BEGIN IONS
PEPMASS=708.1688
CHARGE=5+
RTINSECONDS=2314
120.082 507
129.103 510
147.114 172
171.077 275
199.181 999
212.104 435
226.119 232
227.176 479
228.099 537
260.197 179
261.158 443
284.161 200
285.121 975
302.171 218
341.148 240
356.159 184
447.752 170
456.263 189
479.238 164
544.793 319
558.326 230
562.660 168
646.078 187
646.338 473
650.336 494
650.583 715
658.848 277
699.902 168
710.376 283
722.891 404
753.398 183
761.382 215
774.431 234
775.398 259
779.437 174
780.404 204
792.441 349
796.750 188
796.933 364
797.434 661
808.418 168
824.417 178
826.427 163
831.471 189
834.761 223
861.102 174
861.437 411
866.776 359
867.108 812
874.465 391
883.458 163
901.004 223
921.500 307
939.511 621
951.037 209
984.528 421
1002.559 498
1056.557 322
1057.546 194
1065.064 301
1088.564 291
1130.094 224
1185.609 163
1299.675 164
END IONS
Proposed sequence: ILVNHQSFPNEENDVDKIKLDQETLRAENK
Est. probability: 90%
Error: +4.8 ppm
Intensity explained: 51%
Backbone bonds with an ion: 14 of 29
Source protein: Ras-related protein Rab-32 (RAB32, Q13637)
Protein's organism: Homo sapiens
What each peak is:
- imm F, 120.082
- y1-H2O, 129.103
- y1, 147.114
- a2, 199.181
- int. PN, 212.104
- b2, 227.176
- y2, 261.158
- int. PNE, 341.148
- int. VNHQ, 479.238
- y9++, 544.793
- y14+++, 562.660
- y11-NH3++, 650.336
- y11++, 658.848
- y18+++, 710.376
- y12++, 722.891
- y19+++, 753.398
- b7-H2O, 774.431
- y13++, 779.437
- b7, 792.441
- y7, 831.471
- y22+++, 866.776
- y22+++ isotope, 867.108
- y15++, 901.004
- b8-H2O, 921.500
- b8, 939.511
- y18-NH3++, 1056.557
- y18++, 1065.064
- y9, 1088.564
- y10-H2O, 1185.609
- y22++, 1299.675

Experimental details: The material is from Homo sapiens. The proteins had been digested by trypsin. Fragmentation was done with HCD.